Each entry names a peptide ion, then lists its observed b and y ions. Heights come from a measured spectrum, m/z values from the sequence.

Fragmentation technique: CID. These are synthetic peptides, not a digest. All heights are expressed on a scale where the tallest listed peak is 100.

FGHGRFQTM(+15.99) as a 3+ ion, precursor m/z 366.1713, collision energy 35
166.053, 28% [y1]; 171.582, 1% [b3 2+]; 200.092, 1% [b4 2+]; 205.097, 4% [b2];
267.101, 11% [y2]; 278.143, 1% [b5 2+]; 342.156, 7% [b3]; 351.677, 11% [b6 2+];
378.179, 1% [y6 2+]; 395.159, 1% [y3]; 399.178, 1% [b4]; 415.706, 35% [b7 2+];
446.708, 6% [y7 2+]; 466.230, 100% [b8 2+]; 475.219, 17% [y8 2+]; 542.228, 1% [y4];
555.279, 1% [b5]; 702.347, 1% [b6]; 755.350, 1% [y6]; 830.406, 1% [b7]

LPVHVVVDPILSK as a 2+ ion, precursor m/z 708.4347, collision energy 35
211.144, 1% [b2]; 234.145, 5% [y2]; 310.213, 1% [b3]; 323.208, 1% [b6 2+];
336.700, 4% [y6 2+]; 347.229, 6% [y3]; 386.234, 1% [y7 2+]; 430.255, 1% [b8 2+];
447.271, 11% [b4]; 460.313, 22% [y4]; 478.782, 2% [b9 2+]; 485.303, 1% [y9 2+];
535.324, 4% [b10 2+]; 546.340, 28% [b5]; 553.832, 29% [y10 2+]; 557.366, 100% [y5];
591.866, 2% [b11 2+]; 603.366, 16% [y11 2+]; 635.382, 5% [b12 2+]; 645.408, 16% [b6];
651.893, 25% [y12 2+]; 672.393, 24% [y6]; 744.477, 10% [b7]; 771.461, 16% [y7];
859.504, 83% [b8]; 870.529, 53% [y8]; 956.556, 3% [b9]; 969.598, 29% [y9];
1069.641, 9% [b10]; 1106.657, 12% [y10]; 1182.724, 11% [b11]; 1205.725, 5% [y11];
1269.757, 4% [b12]

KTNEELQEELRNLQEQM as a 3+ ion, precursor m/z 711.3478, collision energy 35
230.150, 1% [b2]; 237.121, 1% [b4 2+]; 278.117, 3% [y2]; 344.193, 1% [b3];
358.185, 1% [b6 2+]; 407.159, 5% [y3]; 422.214, 1% [b7 2+]; 473.235, 1% [b4];
486.735, 1% [b8 2+]; 516.269, 1% [y8 2+]; 535.218, 5% [y4]; 551.257, 1% [b9 2+];
602.278, 1% [b5]; 607.799, 2% [b10 2+]; 645.311, 2% [y10 2+]; 648.302, 1% [y5];
685.849, 10% [b11 2+]; 709.341, 1% [y11 2+]; 715.362, 1% [b6]; 742.871, 4% [b12 2+];
762.345, 3% [y6]; 799.413, 46% [b13 2+]; 830.404, 1% [y13 2+]; 843.421, 1% [b7];
863.442, 100% [b14 2+]; 894.925, 1% [y14 2+]; 918.446, 2% [y7]; 927.963, 48% [b15 2+];
951.947, 1% [y15 2+]; 972.463, 1% [b8]; 991.993, 60% [b16 2+]; 1002.471, 3% [y16 2+];
1031.530, 1% [y8]; 1101.506, 1% [b9]; 1160.573, 1% [y9]; 1214.590, 1% [b10];
1289.615, 1% [y10]; 1370.691, 1% [b11]; 1597.818, 1% [b13]; 1659.801, 1% [y13]

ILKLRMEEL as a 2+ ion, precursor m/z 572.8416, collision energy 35
227.175, 14% [b2]; 261.145, 2% [y2]; 339.168, 1% [y5 2+]; 355.270, 7% [b3];
390.187, 1% [y3]; 395.710, 1% [y6 2+]; 459.758, 18% [y7 2+]; 468.354, 1% [b4];
507.294, 100% [b8 2+]; 516.299, 77% [y8 2+]; 521.228, 2% [y4]; 624.456, 1% [b5];
677.329, 3% [y5]; 755.496, 1% [b6]; 790.413, 14% [y6]; 884.539, 2% [b7];
918.508, 15% [y7]; 1013.581, 2% [b8]; 1031.592, 1% [y8]

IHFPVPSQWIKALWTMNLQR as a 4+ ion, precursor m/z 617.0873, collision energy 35
175.119, 2% [y1]; 208.634, 2% [y3 2+]; 248.139, 1% [b4 2+]; 251.150, 11% [b2];
265.656, 6% [y4 2+]; 297.674, 4% [b5 2+]; 303.178, 14% [y2]; 331.176, 21% [y5 2+];
346.200, 7% [b6 2+]; 381.700, 19% [y6 2+]; 389.716, 11% [b7 2+]; 398.219, 14% [b3];
416.262, 21% [y3]; 420.901, 2% [y10 3+]; 453.745, 19% [b8 2+]; 458.596, 5% [y11 3+];
468.931, 9% [b12 3+]; 474.740, 20% [y7 2+]; 495.271, 1% [b4]; 506.626, 7% [b13 3+];
530.305, 100% [y4]; 531.282, 38% [y8 2+]; 546.785, 29% [b9 2+]; 563.308, 14% [y13 3+];
566.800, 4% [y9 2+]; 568.652, 26% [b14 3+]; 592.319, 20% [y14 3+]; 594.340, 53% [b5];
602.335, 56% [b15 3+]; 603.327, 37% [b10 2+]; 630.848, 10% [y10 2+]; 657.693, 7% [y16 3+];
661.345, 39% [y5]; 667.374, 8% [b11 2+]; 684.029, 8% [b17 3+]; 687.390, 15% [y11 2+];
691.393, 2% [b6]; 702.893, 6% [b12 2+]; 721.724, 23% [b18 3+]; 739.066, 17% [y18 3+];
759.435, 60% [b13 2+]; 762.393, 35% [y6]; 764.410, 12% [b19 3+]; 778.425, 6% [b7];
780.429, 43% [y12 2+]; 784.753, 4% [y19 3+]; 844.459, 7% [y13 2+]; 852.475, 61% [b14 2+];
887.975, 9% [y14 2+]; 902.998, 66% [b15 2+]; 906.483, 8% [b8]; 936.501, 4% [y15 2+];
948.472, 31% [y7]; 968.519, 6% [b16 2+]; 1025.540, 5% [b17 2+]; 1034.562, 2% [y17 2+];
1061.556, 7% [y8]; 1092.562, 1% [b9]; 1132.593, 1% [y9]; 1176.625, 1% [y19 2+];
1404.779, 1% [b12]

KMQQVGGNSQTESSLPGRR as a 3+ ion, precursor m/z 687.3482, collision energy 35
194.604, 1% [b3 2+]; 194.624, 1% [y3 2+]; 243.151, 3% [y4 2+]; 258.634, 1% [b4 2+];
260.143, 2% [b2]; 299.693, 2% [y5 2+]; 308.168, 1% [b5 2+]; 331.220, 1% [y2];
343.209, 3% [y6 2+]; 365.189, 1% [b7 2+]; 386.725, 9% [y7 2+]; 388.201, 4% [b3];
388.242, 4% [y3]; 422.211, 2% [b8 2+]; 451.246, 3% [y8 2+]; 465.727, 1% [b9 2+];
485.294, 8% [y4]; 516.260, 7% [b4]; 529.756, 2% [b10 2+]; 580.280, 4% [b11 2+];
598.378, 13% [y5]; 609.315, 7% [y11 2+]; 615.328, 17% [b5]; 666.337, 33% [y12 2+];
672.350, 21% [b6]; 694.847, 3% [y13 2+]; 723.358, 84% [y14 2+]; 729.371, 4% [b7];
772.892, 53% [y15 2+]; 788.375, 3% [b15 2+]; 836.902, 38% [b16 2+]; 836.922, 38% [y16 2+];
843.414, 2% [b8]; 865.412, 1% [b17 2+]; 900.951, 69% [y17 2+]; 901.485, 69% [y8];
930.446, 5% [b9]; 943.463, 7% [b18 2+]; 966.471, 100% [y18 2+]; 1002.533, 2% [y9];
1058.505, 2% [b10]; 1130.591, 2% [y10]; 1159.552, 1% [b11]; 1217.623, 1% [y11];
1288.595, 2% [b12]; 1331.666, 1% [y12]; 1388.688, 1% [y13]; 1462.659, 1% [b14];
1575.743, 1% [b15]